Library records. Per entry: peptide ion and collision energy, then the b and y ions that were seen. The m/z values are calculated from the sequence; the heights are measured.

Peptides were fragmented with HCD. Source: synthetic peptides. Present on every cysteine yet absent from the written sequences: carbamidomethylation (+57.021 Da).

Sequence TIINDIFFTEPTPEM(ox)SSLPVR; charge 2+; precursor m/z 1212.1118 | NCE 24
1229.620 1.00 y11
1459.710 0.32 y13
1031.519 0.31 y9
1606.778 0.29 y14
1753.847 0.24 y15
1358.662 0.22 y12
371.240 0.21 y3
557.293 0.18 b5
215.139 0.09 b2
964.514 0.09 b8
670.377 0.08 b6
817.445 0.08 b7

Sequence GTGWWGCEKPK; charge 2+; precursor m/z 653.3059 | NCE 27
904.435 1.00 y7
718.355 0.94 y6
574.271 0.57 y9++
244.166 0.43 y2
402.177 0.23 b4
545.761 0.21 y8++
372.261 0.13 y3
588.257 0.13 b5
624.795 0.12 y10++
452.721 0.12 y7++
1147.535 0.11 y9
661.334 0.08 y5
1062.446 0.08 b9
159.076 0.06 b2
1090.514 0.05 y8
501.303 0.04 y4
934.351 0.04 b8
147.113 0.03 y1
645.278 0.02 b6
1159.499 0.02 b10
805.309 0.01 b7

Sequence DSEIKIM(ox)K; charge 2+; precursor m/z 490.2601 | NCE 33
535.327 1.00 y4
294.148 1.00 y2
407.232 0.97 y3
203.066 0.96 b2
332.109 0.89 b3
432.747 0.89 y7++
648.411 0.78 y5
147.113 0.57 y1
777.454 0.34 y6
389.231 0.29 y6++
445.193 0.22 b4
324.709 0.21 y5++
686.372 0.20 b6
417.207 0.15 b7++
833.407 0.06 b7
268.167 0.04 y4++
573.288 0.04 b5
864.486 0.04 y7

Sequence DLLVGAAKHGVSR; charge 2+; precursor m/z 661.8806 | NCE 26
882.490 1.00 y9
342.201 0.69 y6++
342.202 0.69 b3
491.283 0.53 y10++
547.825 0.50 y11++
229.118 0.43 b2
981.559 0.39 y10
555.300 0.33 y5
441.749 0.33 y9++
604.367 0.29 y12++
754.432 0.25 y7
683.395 0.19 y6
418.241 0.16 y4
825.469 0.16 y8
640.366 0.13 b7
441.271 0.13 b4
569.329 0.13 b6
1094.643 0.06 y11
175.119 0.06 y1
498.292 0.05 b5
262.151 0.05 y2
905.520 0.02 b9
413.238 0.02 y8++
768.461 0.02 b8
1148.642 0.02 b12
361.219 0.01 y3

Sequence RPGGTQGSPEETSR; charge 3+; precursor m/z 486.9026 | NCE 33
718.337 1.00 y6
359.672 0.70 y6++
621.284 0.36 y5
654.332 0.35 b7
741.364 0.33 b8
492.241 0.31 y4
327.670 0.16 b7++
363.199 0.14 y3
469.252 0.13 b5
597.310 0.13 b6
371.186 0.11 b8++
862.390 0.11 y8
603.273 0.07 y12++
175.119 0.05 y1
299.159 0.05 b6++
368.204 0.04 b4
805.369 0.04 y7
254.161 0.04 b2
642.794 0.04 b13++
262.151 0.03 y2
403.188 0.02 y7++
419.712 0.01 b9++
235.130 0.01 b5++
967.459 0.01 b10
311.183 0.01 b3

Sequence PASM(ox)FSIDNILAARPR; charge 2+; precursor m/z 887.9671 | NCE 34
910.558 1.00 y8
455.783 0.75 y8++
175.119 0.53 y1
272.172 0.51 y2
686.888 0.48 y12++
1025.585 0.37 y9
169.097 0.37 b2
256.129 0.33 b3
403.165 0.26 b4
570.347 0.26 y5
613.354 0.25 y11++
683.431 0.21 y6

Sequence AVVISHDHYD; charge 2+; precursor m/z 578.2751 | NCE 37
171.113 1.00 b2
773.285 0.54 y6
434.167 0.48 y3
886.369 0.35 y7
270.181 0.31 b3
985.437 0.24 y8
549.194 0.20 y4
686.253 0.15 y5
297.108 0.12 y2
134.045 0.10 y1
387.146 0.09 y6++
443.688 0.06 y7++
493.222 0.06 y8++

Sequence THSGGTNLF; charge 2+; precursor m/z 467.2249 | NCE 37
166.086 1.00 y1
655.279 0.84 b7
239.114 0.76 b2
326.146 0.26 b3
541.237 0.22 b6
440.189 0.21 b5
383.167 0.08 b4
768.363 0.07 b8
279.170 0.07 y2

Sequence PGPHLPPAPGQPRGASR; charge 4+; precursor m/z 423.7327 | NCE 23
463.252 1.00 y9++
397.551 0.80 y12+++
547.297 0.71 y11++
502.277 0.33 b5
300.169 0.24 b6++
595.823 0.22 y12++
384.214 0.22 b8++
309.170 0.19 y9+++
498.770 0.14 y10++
389.193 0.13 b4
348.695 0.12 b7++
414.725 0.11 y8++
365.200 0.10 y11+++
251.642 0.08 b5++
532.290 0.08 y16+++
599.330 0.07 b6
767.420 0.03 b8
513.283 0.03 y15+++
175.119 0.03 y1
435.246 0.02 y13+++
155.081 0.01 b2
333.188 0.01 y3

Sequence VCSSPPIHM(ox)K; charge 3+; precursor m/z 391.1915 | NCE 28
369.702 1.00 y6++
738.397 0.43 y6
641.344 0.34 y5
431.207 0.23 y3
536.749 0.19 y9++
260.106 0.15 b2
825.429 0.12 y7
294.148 0.11 y2
413.218 0.10 y7++
321.176 0.08 y5++
544.291 0.07 y4
456.734 0.05 y8++
434.170 0.05 b4
147.113 0.05 y1
531.223 0.04 b5
912.461 0.03 y8
216.107 0.01 y3++